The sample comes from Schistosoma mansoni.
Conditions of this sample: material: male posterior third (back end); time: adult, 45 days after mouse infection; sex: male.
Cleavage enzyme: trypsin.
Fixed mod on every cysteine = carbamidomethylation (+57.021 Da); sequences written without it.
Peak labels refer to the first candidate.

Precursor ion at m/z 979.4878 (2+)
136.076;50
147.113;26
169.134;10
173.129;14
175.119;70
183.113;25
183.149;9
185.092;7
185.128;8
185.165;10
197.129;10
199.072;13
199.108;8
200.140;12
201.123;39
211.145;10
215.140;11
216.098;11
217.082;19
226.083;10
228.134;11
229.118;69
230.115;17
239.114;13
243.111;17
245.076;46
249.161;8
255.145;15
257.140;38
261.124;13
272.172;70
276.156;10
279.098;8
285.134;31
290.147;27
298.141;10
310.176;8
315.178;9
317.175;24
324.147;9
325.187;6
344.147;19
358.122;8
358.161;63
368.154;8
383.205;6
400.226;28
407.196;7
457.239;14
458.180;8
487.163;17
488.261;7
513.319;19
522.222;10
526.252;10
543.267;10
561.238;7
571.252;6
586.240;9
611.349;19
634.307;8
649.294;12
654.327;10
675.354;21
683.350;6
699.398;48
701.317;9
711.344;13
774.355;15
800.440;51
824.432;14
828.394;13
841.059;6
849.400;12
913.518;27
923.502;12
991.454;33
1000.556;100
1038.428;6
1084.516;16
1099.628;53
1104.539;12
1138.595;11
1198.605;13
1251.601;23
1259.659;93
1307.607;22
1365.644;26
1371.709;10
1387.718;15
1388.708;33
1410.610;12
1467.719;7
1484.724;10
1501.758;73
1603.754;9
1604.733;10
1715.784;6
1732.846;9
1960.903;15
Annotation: y1+ +R (175.119) | y2+ +P (272.172) | y3+ +Q (400.226) | y4+ +L (513.319) | y5+ +W (699.398) | y6+ +T (800.440) | y7+ +L (913.518) | y8+ +S (1000.556) | y9+ +V (1099.628) | y10+ +C (1259.659) | y11+ +Q (1387.718) | y12+ +N (1501.758) | b2+ +ID (229.118) | b3+ +E (358.161) | y2-NH3+ (255.145) | y3-NH3+ (383.205) | y12-NH3+ (1484.724) | a2+ (201.123) | internal LT-H2O (197.129) | internal LT (215.140) | internal DE-CO (217.082) | internal NQ (243.111) | internal DE (245.076) | internal DEV (344.147)
Proposed sequence: IDEVNQCVSLTWLQPR
Reliability: probable
Next best: nothing close
Molecular formula: C85H136N24O27S
Calculated monoisotopic mass: 1956.9727 Da
Bonds covered: 14 of 15
Protein's organism: Schistosoma mansoni
Order taken from the database: I1-D2